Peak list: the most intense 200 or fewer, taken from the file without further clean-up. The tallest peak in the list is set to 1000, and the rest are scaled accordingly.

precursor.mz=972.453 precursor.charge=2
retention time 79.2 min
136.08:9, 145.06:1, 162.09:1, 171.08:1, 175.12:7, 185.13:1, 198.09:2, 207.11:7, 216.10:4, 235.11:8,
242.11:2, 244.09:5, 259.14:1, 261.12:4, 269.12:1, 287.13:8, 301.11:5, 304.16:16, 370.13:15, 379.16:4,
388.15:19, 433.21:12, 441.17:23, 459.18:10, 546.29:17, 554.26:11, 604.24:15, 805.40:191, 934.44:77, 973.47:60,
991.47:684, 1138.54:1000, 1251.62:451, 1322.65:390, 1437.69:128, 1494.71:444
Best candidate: YASGAGDALFGEGTTLEER, probability 0.99
Modifications: none
Chemical formula: C83H126N22O32
Bonds covered: 14 of 18
Measured neutral mass: 1942.891 Da
Peptide ends: one end was not made by the enzyme
Stretches of unproven order: Y1-A2, S3-G4, G13-T15
Explained peaks:
136.08 imm(Y)
145.06 internal SG
175.12 y1+
185.13 internal AL
198.09 internal ASG-H2O
207.11 a2+
216.10 internal ASG
235.11 b2+
244.09 internal AGD
287.13 y2-NH3+
301.11 internal GAGD
304.16 y2+
379.16 b4+
433.21 y3+
546.29 y4+
604.24 b7-H2O+
805.40 y7+
934.44 y8+
991.47 y9+
1138.54 y10+
1251.62 y11+
1322.65 y12+
1437.69 y13+
1494.71 y14+

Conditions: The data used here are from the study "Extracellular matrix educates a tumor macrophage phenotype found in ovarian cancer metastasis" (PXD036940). Organism of origin: Homo sapiens. Enzyme used for proteolysis: trypsin. Acquired on Q Exactive.